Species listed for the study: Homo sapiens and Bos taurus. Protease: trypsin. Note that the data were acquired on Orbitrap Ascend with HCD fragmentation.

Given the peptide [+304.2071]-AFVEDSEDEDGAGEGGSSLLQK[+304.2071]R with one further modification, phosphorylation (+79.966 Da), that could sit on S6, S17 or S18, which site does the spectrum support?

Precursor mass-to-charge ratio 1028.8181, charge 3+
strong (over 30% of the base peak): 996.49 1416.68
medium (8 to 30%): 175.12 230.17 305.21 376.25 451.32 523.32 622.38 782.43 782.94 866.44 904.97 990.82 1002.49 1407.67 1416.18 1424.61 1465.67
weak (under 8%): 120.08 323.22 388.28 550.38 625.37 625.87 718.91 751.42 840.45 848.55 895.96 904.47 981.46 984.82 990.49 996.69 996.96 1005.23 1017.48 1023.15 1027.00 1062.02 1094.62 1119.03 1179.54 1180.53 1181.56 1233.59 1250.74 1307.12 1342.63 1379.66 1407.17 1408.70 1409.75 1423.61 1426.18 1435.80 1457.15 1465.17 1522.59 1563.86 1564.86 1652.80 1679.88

Agreement with y9²⁺ at 625.37, y13²⁺ at 782.43 and y13 at 1563.86 is found for S6 but not for S17. Putting the modification on S6 matches y9²⁺ at 625.37, y13²⁺ at 782.43 and y13 at 1563.86; putting it on S18 does not. So it is S6: [+304.2071]-AFVEDS[+79.9663]EDEDGAGEGGSSLLQK[+304.2071]R.

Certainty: very strong, 99%
Peak identities:
y1 175.12
y4 848.55
y9²⁺ 625.37
y11 1435.80
y13 1563.86
y13²⁺ 782.43
y15²⁺ 904.47
b1 376.25
b2 523.32
b3 622.38
b4 751.42
b5 866.44
y15-NH3²⁺ 895.96
b8-H3PO4 1179.54
b10-H3PO4 1423.61
prec-NH3³⁺ 1023.15
imm. F 120.08
cleaved tag 305.21
y9²⁺+i 625.87
y13²⁺+i 782.94
y13+i 1564.86